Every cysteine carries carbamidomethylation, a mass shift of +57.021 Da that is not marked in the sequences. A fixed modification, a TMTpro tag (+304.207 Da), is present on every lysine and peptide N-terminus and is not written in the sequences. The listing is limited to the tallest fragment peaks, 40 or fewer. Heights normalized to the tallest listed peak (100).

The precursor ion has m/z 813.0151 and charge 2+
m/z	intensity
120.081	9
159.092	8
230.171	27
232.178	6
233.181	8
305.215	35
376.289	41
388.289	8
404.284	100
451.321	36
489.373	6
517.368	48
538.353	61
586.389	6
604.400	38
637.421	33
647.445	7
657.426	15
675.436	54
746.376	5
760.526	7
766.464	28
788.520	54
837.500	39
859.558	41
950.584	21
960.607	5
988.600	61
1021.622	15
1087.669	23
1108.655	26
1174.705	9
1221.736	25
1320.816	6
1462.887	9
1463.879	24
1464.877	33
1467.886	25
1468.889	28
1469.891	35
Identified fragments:
  451.321 y1 +K
  538.353 y2 +S
  637.421 y3 +V
  766.464 y4 +E
  837.500 y5 +A
  950.584 y6 +L
  1021.622 y7 +A
  1108.655 y8 +S
  1221.736 y9 +I
  404.284 b1 +V
  517.368 b2 +I
  604.400 b3 +S
  675.436 b4 +A
  788.520 b5 +L
  859.558 b6 +A
  988.600 b7 +E
  1087.669 b8 +V
  1174.705 b9 +S
  586.389 b3-H2O
  657.426 b4-H2O
  376.289 a1
  489.373 a2
  647.445 a4
  760.526 a5
  960.607 a7
  305.215 cleaved tag
Plausible peptides:
* VISALAEVSK	0.99
Formula: C61[13C]14H131N13[15N]4O21
Precursor mass error: +6.1 ppm
Backbone bonds with an ion: 9 of 9
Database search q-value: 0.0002
Observed mass: 1624.016 Da
Order not shown by the fragments: none

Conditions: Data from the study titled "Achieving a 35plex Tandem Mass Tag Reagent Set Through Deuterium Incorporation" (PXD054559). The sample was sourced from Homo sapiens. Experimental condition: material: cells. Proteolysis: trypsin. Ions fragmented via HCD.